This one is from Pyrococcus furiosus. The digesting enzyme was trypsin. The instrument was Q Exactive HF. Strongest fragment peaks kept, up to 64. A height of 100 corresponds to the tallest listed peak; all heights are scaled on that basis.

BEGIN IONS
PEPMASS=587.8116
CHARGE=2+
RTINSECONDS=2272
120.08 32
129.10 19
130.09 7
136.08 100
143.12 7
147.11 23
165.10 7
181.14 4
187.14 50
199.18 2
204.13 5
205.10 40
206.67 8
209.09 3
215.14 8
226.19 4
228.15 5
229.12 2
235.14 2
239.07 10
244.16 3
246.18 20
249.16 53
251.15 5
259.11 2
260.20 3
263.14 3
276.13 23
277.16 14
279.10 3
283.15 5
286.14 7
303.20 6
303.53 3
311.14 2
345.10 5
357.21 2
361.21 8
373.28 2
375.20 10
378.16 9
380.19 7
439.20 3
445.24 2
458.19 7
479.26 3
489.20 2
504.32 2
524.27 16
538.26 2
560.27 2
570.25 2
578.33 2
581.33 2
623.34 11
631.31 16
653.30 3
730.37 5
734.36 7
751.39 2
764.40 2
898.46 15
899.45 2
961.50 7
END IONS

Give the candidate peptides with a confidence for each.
{"LYFQVYDVK": "99%"}

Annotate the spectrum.
- immonium F, 120.08
- y1-H2O, 129.10
- y1-NH3, 130.09
- immonium Y, 136.08
- y1, 147.11
- internal VY-CO, 235.14
- y2, 246.18
- a2, 249.16
- internal VY, 263.14
- internal FQ, 276.13
- b2, 277.16
- internal YD, 279.10
- internal YF-CO, 283.15
- internal YF, 311.14
- y3, 361.21
- internal FQV, 375.20
- internal VYD, 378.16
- internal YFQ, 439.20
- y4, 524.27
- internal YFQV, 538.26
- y5, 623.34
- y6-NH3, 734.36
- y6, 751.39
- y7, 898.46

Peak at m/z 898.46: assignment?
m/z 898.46 is due to y7, that is, the last 7 residues (FQVYDVK), charge 1+.